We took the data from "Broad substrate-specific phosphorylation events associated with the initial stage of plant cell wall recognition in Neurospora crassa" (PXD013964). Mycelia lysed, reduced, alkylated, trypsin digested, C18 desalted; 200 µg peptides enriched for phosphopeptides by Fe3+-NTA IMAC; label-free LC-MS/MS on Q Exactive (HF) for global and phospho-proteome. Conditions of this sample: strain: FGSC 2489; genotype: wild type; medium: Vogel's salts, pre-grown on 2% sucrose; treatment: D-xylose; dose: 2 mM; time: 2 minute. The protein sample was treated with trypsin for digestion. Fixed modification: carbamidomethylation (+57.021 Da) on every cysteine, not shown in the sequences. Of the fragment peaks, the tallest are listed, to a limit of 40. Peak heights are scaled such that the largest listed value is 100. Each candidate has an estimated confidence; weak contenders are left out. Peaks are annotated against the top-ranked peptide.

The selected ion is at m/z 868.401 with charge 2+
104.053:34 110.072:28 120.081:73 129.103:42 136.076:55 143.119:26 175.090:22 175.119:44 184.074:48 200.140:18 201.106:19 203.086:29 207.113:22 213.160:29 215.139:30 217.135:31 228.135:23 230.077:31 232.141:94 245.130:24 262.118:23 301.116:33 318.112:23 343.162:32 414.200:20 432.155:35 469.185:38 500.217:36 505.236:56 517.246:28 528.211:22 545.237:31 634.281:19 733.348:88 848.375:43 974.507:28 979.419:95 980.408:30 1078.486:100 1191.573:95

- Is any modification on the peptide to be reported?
  No, there is none to report.

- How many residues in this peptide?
  16 amino acid residues.

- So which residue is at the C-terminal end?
  It is arginine (R).

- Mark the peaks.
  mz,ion
175.119,y1 +R
232.141,y2 +G
505.236,y5 +GTD
634.281,y6 +E
733.348,y7 +V
848.375,y8 +D
979.419,y9 +M
1078.486,y10 +V
1191.573,y11 +L
203.086,b2 +MA
318.112,b3 +D
432.155,b4 +N
545.237,b5 +I
528.211,b5-NH3
175.090,a2
517.246,a5
200.140,int(NI-CO)
213.160,int(LV)
228.135,int(NI)
230.077,int(DN)
301.116,int(ADN)
343.162,int(DNI)
414.200,int(ADNI)
104.053,imm M

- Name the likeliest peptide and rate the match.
  MADNILVMDVEGTDGR 0.99

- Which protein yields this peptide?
  Protein sey1 (sey1, Q9P5X6), residues 107 to 122.

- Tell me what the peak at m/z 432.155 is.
  m/z 432.155 represents b4, namely the first 4 residues (MADN), charge 1+.

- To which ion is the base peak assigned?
  Ion: y10. m/z: 1078.486. Corresponds to the last 10 residues (VMDVEGTDGR), charge 1+.

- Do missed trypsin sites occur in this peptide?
  There are none.